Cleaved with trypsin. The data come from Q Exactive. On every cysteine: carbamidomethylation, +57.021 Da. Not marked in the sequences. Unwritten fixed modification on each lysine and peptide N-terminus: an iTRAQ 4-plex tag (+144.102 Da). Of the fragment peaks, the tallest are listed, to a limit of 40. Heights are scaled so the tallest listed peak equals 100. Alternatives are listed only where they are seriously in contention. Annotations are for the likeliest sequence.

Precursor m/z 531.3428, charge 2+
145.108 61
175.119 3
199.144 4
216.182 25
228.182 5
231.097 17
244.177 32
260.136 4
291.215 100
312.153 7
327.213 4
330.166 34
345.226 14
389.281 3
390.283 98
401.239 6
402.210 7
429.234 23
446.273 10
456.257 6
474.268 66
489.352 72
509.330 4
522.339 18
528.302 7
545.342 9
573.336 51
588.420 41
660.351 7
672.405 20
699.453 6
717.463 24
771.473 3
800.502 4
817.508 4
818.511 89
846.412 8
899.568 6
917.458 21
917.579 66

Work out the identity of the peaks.
ion	m/z
tag ion	145.108
VV internal	199.144
a1	216.182
TE internal	231.097
b1	244.177
y1	291.215
TEV-H2O internal	312.153
b2-H2O	327.213
TEV internal	330.166
b2	345.226
y2	390.283
TEVV internal	429.234
a3	446.273
b3-H2O	456.257
b3	474.268
y3	489.352
p-H2O^2	522.339
a4	545.342
b4	573.336
y4	588.420
b5	672.405
y5-H2O	699.453
y5	717.463
b6	771.473
y6-H2O	800.502
y6	818.511

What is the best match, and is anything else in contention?
* VTEVVVK, 0.99

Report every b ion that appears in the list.
b1, b2, b3, b4, b5 and b6.

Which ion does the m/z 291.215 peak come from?
The identity of the m/z 291.215 peak is y1: the last residue (K), charge 1+.

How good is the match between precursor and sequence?
The calculated m/z comes out at 531.3441, for an error of -2.4 ppm.